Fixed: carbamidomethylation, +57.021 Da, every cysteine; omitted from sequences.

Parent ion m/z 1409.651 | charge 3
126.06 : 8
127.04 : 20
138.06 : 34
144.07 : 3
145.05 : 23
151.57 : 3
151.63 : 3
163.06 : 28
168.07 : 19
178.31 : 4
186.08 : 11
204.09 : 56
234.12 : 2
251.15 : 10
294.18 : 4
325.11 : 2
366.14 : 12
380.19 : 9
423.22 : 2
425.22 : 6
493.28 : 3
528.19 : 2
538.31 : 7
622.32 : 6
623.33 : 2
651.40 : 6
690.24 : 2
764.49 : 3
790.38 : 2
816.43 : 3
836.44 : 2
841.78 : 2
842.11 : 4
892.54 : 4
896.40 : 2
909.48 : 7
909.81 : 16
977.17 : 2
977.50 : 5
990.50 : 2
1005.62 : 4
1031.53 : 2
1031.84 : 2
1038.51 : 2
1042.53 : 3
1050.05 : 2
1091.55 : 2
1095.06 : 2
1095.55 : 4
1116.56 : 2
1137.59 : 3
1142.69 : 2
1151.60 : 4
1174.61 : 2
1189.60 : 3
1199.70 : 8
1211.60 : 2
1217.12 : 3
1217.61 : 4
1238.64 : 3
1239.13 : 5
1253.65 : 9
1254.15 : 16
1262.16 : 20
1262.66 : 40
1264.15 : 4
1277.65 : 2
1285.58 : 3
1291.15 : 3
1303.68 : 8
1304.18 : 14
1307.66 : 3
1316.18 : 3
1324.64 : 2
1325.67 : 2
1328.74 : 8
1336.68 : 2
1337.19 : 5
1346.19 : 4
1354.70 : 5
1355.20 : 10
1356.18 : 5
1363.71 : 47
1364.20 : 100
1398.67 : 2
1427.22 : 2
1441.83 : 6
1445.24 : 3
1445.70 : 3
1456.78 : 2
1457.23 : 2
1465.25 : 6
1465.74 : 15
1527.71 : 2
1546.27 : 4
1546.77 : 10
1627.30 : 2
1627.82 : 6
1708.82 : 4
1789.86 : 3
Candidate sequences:
#1 LHELENCSVIEGHLQILLMFK plus an N-glycan near 1703 Da; its composition is open, taking the precursor as the M+1 isotope peak, very likely
Precursor neutral mass: 4225.931 Da
Matched peaks: y2 294.18; y3 425.22; y4 538.31; y5 651.40; y7 892.54; y8 1005.62; y9 1142.69; y10 1199.70; y11 1328.74; y12 1441.83; b2 251.15; b3 380.19; b4 493.28; b5 622.32; b7 896.40; b11 1324.64; b18^2 1050.05; HexNAc fragment oxonium 138.06; HexNAc fragment oxonium 144.07; HexNAc-2H2O oxonium 168.07; HexNAc-H2O oxonium 186.08; HexNAc oxonium 204.09; HexHexNAc oxonium 366.14; Hex2HexNAc oxonium 528.19; Y0^3 841.78; Y1^3 909.48; Y2^3 977.17; Y0^2 1262.16; Y1^2 1363.71; Y2^2 1465.25; Y3^2 1546.27; Y4^2 1627.30; Y0^3+i 842.11; Y2^3+i 977.50; Y0^2+i 1262.66; Y1^2+i 1364.20; Y2^2+i 1465.74; Y3^2+i 1546.77

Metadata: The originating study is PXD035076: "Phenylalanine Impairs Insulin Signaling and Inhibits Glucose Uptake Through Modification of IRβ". Sample source (organism): Homo sapiens. Sample details: strain: HepG2; material: cells; genotype: ectopic expression of FLAG-tagged insulin receptor; extract: anti-FLAG immunoprecipitation of insulin receptor, on-bead trypsin digest. Protease for the digest: trypsin. Tandem mass spectra were obtained on Orbitrap Fusion Lumos by means of HCD fragmentation.